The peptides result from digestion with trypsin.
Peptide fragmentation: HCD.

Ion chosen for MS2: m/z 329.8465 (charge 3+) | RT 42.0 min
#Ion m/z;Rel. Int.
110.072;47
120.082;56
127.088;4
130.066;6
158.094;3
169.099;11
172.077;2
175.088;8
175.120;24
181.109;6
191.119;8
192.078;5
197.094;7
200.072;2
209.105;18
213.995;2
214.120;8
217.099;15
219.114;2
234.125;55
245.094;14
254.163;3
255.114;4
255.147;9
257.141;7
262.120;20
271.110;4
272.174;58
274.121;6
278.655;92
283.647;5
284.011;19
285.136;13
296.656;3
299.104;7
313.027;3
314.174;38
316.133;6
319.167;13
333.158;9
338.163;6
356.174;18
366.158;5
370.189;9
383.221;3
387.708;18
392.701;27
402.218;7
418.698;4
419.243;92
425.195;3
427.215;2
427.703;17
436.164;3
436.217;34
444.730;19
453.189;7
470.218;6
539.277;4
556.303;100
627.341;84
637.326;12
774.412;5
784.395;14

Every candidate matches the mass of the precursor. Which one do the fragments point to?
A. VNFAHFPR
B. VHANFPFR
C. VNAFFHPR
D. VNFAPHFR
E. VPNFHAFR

Which one? A, VNFAHFPR.

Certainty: 99%
Interpreted peaks: 175.120 y1, 272.174 y2, 419.243 y3, 556.303 y4, 278.655 y4²⁺, 627.341 y5, 314.174 y5²⁺, 774.412 y6, 387.708 y6²⁺, 444.730 y7²⁺, 214.120 b2, 158.094 y1-NH3, 254.163 y2-H2O, 255.147 y2-NH3, 402.218 y3-NH3, 539.277 y4-NH3, 436.217 y7-NH3²⁺, 197.094 b2-NH3, 181.109 internal-AH-CO, 191.119 internal-FA-CO, 209.105 internal-AH, 219.114 internal-FA, 234.125 internal-NF-CO, 257.141 internal-HF-CO, 262.120 internal-NF, 285.136 internal-HF, 333.158 internal-NFA, 356.174 internal-FAH, 470.218 internal-NFAH, 110.072 imm H, 120.082 imm F